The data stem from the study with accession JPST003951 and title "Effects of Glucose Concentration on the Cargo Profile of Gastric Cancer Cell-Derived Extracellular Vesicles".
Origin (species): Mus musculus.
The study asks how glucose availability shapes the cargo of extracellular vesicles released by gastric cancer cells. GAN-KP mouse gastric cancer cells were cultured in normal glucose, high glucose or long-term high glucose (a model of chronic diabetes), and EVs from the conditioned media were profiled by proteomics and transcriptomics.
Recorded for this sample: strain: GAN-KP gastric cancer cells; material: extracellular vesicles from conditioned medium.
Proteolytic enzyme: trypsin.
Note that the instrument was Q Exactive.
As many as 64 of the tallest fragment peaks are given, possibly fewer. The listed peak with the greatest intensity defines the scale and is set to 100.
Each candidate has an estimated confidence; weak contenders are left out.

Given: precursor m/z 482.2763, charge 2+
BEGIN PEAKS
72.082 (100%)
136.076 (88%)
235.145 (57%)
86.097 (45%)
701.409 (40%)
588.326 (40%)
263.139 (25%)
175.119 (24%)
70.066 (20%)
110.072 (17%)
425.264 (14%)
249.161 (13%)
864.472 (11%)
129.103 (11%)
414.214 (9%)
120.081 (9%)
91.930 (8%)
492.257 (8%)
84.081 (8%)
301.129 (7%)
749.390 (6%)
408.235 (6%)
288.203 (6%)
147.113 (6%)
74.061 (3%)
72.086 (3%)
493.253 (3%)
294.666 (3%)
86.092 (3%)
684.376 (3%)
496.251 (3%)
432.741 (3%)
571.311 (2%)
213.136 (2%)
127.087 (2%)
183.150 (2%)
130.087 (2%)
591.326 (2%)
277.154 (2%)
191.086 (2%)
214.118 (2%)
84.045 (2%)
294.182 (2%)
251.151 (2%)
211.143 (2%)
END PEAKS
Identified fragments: {"175.119": "y1", "288.203": "y2", "425.264": "y3", "588.326": "y4", "294.666": "y4++", "701.409": "y5", "864.472": "y6", "432.741": "y6++", "263.139": "b2", "408.235": "y3-NH3", "684.376": "y5-NH3", "235.145": "a2", "249.161": "int. YI-CO", "251.151": "int. HL", "277.154": "int. YI", "301.129": "int. YH", "414.214": "int. IYH", "72.082": "immonium V", "86.097": "immonium L/I", "110.072": "immonium H", "136.076": "immonium Y"}
Peptide candidates: {"VYIYHLR": "99%"}
Modified residues: none
Elemental formula: C47H70N12O10
Theoretical neutral mass: 962.5338 Da
Precursor mass error: +4.4 ppm
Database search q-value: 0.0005
From protein: Myoferlin (Myof, Q69ZN7)
Organism: Mus musculus
Precursor neutral mass: 962.538 Da
Order not fixed by the main ion series: none